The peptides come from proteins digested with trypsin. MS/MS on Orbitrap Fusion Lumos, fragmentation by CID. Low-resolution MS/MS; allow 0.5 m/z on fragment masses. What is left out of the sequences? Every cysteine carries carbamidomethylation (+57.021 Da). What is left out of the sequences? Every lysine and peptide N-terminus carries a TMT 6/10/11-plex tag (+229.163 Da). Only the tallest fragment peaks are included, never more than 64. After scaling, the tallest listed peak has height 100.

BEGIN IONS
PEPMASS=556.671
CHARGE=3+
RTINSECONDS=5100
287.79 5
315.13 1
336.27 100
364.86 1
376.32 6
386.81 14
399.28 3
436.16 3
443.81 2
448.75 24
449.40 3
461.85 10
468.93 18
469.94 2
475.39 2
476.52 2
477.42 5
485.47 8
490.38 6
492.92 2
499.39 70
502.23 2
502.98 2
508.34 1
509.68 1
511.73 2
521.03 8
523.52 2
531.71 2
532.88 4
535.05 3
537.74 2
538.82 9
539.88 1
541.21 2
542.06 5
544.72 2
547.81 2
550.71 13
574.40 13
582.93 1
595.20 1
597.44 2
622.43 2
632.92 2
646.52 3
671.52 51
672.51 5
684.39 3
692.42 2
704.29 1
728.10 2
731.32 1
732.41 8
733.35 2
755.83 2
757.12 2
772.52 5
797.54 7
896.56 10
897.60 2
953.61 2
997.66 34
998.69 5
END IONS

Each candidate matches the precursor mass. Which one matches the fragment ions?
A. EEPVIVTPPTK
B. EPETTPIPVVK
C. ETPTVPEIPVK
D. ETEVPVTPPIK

Result: A, EEPVIVTPPTK. Matched b and y ions per candidate: 15 for A, 8 for B, 3 for C and 3 for D.

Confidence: confident, 99%
Fragment matches: 287.79 (y3++), 336.27 (y4++), 376.32 (y1+), 386.81 (y5++), 399.28 (b5++), 448.75 (b6++), 477.42 (y2+), 490.38 (b7-H2O++), 499.39 (b7++), 538.82 (b8-H2O++), 547.81 (b8++), 550.71 (p-H2O+++), 574.40 (y3+), 671.52 (y4+), 672.51 (y4+ 13C), 684.39 (b4+), 772.52 (y5+), 797.54 (b5+), 896.56 (b6+), 897.60 (b6+ 13C), 997.66 (b7+), 998.69 (b7+ 13C)